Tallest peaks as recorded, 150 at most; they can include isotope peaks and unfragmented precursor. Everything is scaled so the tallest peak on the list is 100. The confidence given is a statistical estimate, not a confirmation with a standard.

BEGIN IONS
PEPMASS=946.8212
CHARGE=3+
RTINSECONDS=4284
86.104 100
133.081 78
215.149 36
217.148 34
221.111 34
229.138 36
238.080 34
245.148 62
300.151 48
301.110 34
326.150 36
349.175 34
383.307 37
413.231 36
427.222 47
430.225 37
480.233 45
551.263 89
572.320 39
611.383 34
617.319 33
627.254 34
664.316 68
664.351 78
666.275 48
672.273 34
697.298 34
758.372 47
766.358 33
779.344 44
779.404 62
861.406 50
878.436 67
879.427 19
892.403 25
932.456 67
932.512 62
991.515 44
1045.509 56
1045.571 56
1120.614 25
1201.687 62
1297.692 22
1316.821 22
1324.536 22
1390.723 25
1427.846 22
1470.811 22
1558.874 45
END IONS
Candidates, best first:
1. AHDLGGLEFLGQLPGTLGALVKMNAGMK [90%]
Theoretical neutral mass: 2837.4932 Da
Precursor mass error: -18.1 ppm
Cleavages seen: 8 of 27
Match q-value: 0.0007
Source protein: UDP-N-acetylenolpyruvoylglucosamine reductase (murB, A0AAE7ASU8)
Protein's organism: Helicobacter pylori
Order not shown by the fragments: A1-L4, E8-P14, G15-A19, M23-K28
Explained peaks:
300.151,GLE internal
326.150,y6^2+
551.263,b6
664.351,b7
779.404,y7
861.406,y8-17
878.436,y8
879.427,y8 isotope
991.515,y9
1045.571,y10-17
1201.687,y24^2+
1390.723,y14
1470.811,y15-17

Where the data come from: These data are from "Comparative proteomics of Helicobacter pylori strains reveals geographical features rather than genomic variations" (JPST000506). The sample: organism: Helicobacter pylori. Protease used: trypsin.